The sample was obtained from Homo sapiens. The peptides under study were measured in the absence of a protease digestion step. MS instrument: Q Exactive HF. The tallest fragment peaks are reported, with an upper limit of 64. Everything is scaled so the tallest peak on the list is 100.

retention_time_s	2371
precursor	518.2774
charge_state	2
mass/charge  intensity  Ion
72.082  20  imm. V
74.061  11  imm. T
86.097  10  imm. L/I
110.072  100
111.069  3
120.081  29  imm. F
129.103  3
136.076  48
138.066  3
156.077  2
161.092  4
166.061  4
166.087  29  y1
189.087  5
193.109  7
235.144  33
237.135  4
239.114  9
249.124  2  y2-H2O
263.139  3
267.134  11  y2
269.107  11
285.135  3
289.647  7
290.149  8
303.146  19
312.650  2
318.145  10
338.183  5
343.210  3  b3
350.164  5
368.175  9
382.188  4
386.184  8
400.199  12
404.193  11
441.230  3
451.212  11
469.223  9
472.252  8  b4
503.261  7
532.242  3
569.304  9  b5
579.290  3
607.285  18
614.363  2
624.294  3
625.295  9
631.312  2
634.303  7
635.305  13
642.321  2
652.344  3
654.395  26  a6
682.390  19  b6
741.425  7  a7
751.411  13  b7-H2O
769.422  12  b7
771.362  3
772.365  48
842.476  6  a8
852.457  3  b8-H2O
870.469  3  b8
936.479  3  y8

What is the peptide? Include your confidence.
VSREPLSTF
Certainty: 0.99
Not ruled out: n/a

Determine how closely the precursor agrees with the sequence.
A theoretical m/z of 518.2771 puts the error at +0.6 ppm.

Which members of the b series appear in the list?
b3, b4, b5, b6, b7 and b8.